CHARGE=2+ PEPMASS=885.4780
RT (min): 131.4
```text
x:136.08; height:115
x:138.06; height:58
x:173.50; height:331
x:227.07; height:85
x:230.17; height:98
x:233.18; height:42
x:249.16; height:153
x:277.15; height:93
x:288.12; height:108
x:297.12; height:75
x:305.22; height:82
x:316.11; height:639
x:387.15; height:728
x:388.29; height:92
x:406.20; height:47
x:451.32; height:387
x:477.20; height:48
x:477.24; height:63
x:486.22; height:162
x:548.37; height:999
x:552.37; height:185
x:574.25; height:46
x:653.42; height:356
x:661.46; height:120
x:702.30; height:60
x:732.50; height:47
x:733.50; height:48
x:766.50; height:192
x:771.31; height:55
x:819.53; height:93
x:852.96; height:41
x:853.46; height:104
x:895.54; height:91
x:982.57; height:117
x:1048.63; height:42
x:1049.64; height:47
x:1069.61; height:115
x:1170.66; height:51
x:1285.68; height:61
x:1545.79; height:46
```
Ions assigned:
y1 451.32
y2 548.37
y3 661.46
y4 732.50
y5 819.53
y7 1048.63
b2 277.15
b3 406.20
b4 477.24
b5-NH3 574.25
a2 249.16
imm(Y) 136.08
whole tag 305.22
y7 13C 1049.64
Sequence: YLEANMTQSALPK[+304.2071] 99%
Calculated monoisotopic mass: 1768.9354 Da | Intensity explained: 37% | Backbone bonds with an ion: 9 of 12 | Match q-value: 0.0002 | Taxon: Mus musculus | Neutral mass: 1768.941 Da

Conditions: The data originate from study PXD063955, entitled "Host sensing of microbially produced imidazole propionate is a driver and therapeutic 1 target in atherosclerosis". The specimen is from Mus musculus. Digestion was done with trypsin. Acquisition: HCD on Orbitrap Fusion.